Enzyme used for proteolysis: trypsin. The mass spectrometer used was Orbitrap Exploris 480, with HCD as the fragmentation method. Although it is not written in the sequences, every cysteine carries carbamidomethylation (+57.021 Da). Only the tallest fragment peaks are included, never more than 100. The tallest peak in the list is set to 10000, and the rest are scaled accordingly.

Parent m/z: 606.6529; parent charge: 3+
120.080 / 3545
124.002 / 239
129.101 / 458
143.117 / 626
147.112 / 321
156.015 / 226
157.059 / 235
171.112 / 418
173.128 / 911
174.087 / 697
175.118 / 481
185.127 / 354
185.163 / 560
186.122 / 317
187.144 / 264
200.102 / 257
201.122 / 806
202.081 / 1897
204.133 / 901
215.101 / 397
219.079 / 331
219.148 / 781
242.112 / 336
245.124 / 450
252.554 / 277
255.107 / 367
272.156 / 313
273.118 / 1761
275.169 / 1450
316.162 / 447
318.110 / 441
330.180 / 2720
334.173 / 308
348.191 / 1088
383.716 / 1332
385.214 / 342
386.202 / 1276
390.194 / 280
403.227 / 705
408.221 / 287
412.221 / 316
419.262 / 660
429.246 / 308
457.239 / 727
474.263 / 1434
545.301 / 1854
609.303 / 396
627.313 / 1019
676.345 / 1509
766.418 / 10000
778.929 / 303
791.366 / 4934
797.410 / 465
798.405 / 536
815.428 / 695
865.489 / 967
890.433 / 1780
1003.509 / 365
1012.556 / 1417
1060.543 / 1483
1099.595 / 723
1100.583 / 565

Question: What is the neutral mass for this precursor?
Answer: The m/z less the proton mass (1.00728), all multiplied by 3, is 1816.937 Da.

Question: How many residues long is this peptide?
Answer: It has 19 residues.

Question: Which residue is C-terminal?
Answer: It is lysine (K).

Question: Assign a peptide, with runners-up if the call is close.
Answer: NSAIASTIGLVDMAAQAGK
Estimated confidence: secure
Also possible: none in contention

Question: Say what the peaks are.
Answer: y8 (791.37), b2 (202.08), y6 (545.30), y9 (890.43), b3 (273.12), y7 (676.35), y11 (1060.54), y3 (275.17), y5 (474.26), b4 (386.20), b7-H2O (627.31), y2 (204.13), b5 (457.24), y4 (403.23), a2 (174.09), b9 (815.43), int(IG-CO) (143.12), b9-NH3 (798.41), b9-H2O (797.41), y1-H2O (129.10), a3 (245.12), int(DMA) (318.11), int(IG) (171.11), int(VD) (215.10), b3-H2O (255.11), y10 (1003.51), int(AI) (185.13), y4-H2O (385.21), y1 (147.11), y2-H2O (186.12), a5 (429.25), int(AQ) (200.10)

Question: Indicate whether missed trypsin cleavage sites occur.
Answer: None present.

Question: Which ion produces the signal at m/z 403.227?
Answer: At m/z 403.227: y4, corresponding to the last 4 residues (QAGK), charge 1+.

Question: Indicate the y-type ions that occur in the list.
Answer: y1, y2, y3, y4, y5, y6, y7, y8, y9, y10 and y11.

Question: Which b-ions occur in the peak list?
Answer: b2, b3, b4, b5 and b9.